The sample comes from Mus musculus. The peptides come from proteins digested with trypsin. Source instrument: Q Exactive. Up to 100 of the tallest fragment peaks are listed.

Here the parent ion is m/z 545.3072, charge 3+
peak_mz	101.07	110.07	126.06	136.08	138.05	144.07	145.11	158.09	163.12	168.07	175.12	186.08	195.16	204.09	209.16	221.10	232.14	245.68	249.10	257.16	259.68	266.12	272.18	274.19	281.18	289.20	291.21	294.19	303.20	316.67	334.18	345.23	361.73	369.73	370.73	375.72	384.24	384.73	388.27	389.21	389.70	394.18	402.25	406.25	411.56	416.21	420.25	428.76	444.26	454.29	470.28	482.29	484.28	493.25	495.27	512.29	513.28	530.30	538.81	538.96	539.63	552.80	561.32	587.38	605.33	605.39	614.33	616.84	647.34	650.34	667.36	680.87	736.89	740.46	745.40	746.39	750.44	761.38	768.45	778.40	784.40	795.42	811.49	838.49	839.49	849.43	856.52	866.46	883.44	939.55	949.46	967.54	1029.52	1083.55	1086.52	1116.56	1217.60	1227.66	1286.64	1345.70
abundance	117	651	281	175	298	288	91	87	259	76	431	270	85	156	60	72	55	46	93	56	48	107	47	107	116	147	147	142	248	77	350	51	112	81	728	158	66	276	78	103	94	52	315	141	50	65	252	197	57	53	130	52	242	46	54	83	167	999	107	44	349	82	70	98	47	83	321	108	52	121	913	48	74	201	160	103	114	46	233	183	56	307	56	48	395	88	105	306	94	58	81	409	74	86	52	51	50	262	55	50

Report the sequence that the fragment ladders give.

The neutral mass of the precursor (m/z 545.3072, 3+) is 1632.900 Da.

The y ladder begins at 19.018 (water plus a proton) and is read from the C-terminus:
y1 175.12: +156.10 = R
y2 274.19: +99.07 = V
y3 402.25: +128.06 = Q
y4 530.30: +128.05 = Q
y5 667.36: +137.06 = H
y6 795.42: +128.06 = Q
y7 866.46: +71.04 = A
y8 1029.52: +163.06 = Y
y9 1116.56: +87.04 = S
y10 1217.60: +101.04 = T
Delta (MH+ - last y): 416.31 = K(+144.10) with the terminal +144.10

b ladder (N-terminus first), start = proton (1.007):
b? 605.39: +604.38 = residues left unassigned
b? 768.45: +163.06 = Y
b? 839.49: +71.04 = A
b? 967.54: +128.05 = Q

Spectrum assigned to (itraq4)-K(itraq4)TSYAQHQQVR (calc. 1632.894 Da).

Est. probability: 99%
Labelled peaks: Q immonium (101.07), H immonium (110.07), Y immonium (136.08), tag ion (145.11), y1-NH3 (158.09), y1 (175.12), b1++ (209.16), y2-NH3 (257.16), b2++ (259.68), QH internal (266.12), y2 (274.19), b3-H2O++ (294.19), b3++ (303.20), y5++ (334.18), b4-H2O++ (375.72), y3-H2O (384.24), b4++ (384.73), y6-NH3++ (389.70), QHQ internal (394.18), y3 (402.25), b5++ (420.25), b6++ (484.28), HQQV internal (493.25), y4-H2O (512.29), y4-NH3 (513.28), y4 (530.30), parent-NH3+++ (539.63), b7++ (552.80), b3-H2O (587.38), b3 (605.39), b8++ (616.84), y5-NH3 (650.34), y5 (667.36), b9++ (680.87), a4 (740.46), b4-H2O (750.44), b4 (768.45), y6-NH3 (778.40), y6 (795.42), a5 (811.49), b5 (839.49), y7-NH3 (849.43), y7 (866.46), a6 (939.55), b6 (967.54), y8 (1029.52), y9 (1116.56), y10 (1217.60)